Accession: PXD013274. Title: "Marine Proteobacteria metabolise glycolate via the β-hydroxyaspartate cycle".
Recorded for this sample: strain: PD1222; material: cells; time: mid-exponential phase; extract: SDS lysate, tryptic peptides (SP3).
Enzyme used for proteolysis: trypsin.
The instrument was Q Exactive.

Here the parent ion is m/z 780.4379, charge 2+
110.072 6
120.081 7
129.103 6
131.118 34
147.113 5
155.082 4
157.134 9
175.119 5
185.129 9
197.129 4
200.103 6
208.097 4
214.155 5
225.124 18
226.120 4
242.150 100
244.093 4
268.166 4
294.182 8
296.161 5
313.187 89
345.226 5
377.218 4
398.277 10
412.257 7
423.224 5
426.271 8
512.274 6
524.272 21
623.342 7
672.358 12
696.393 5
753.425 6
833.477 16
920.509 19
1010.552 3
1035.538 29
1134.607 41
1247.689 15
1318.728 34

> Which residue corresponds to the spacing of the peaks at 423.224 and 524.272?
Subtraction gives 101.048, which matches the residue mass of threonine (T) (101.048).

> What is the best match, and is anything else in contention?
LQAIVDSPLVTEFK
Reliability: 0.99

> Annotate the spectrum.
- immonium F, 120.081
- y1-H2O, 129.103
- y1, 147.113
- int AI-CO, 157.134
- int AI, 185.129
- int QA, 200.103
- a2, 214.155
- b2-NH3, 225.124
- b2, 242.150
- y2, 294.182
- b3-NH3, 296.161
- b3, 313.187
- a4, 398.277
- int QAIV, 412.257
- y3, 423.224
- b4, 426.271
- y4, 524.272
- y5, 623.342
- y7, 833.477
- y8, 920.509
- y9, 1035.538
- y10, 1134.607
- y11, 1247.689
- y12, 1318.728

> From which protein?
Delta(1)-pyrroline-2-carboxylate reductase (Pden_1185, A1B196), residues 97 to 110.

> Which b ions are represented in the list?
b2, b3 and b4.

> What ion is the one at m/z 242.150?
The ion b2 gives the peak at m/z 242.150; it corresponds to the first 2 residues (LQ), charge 1+.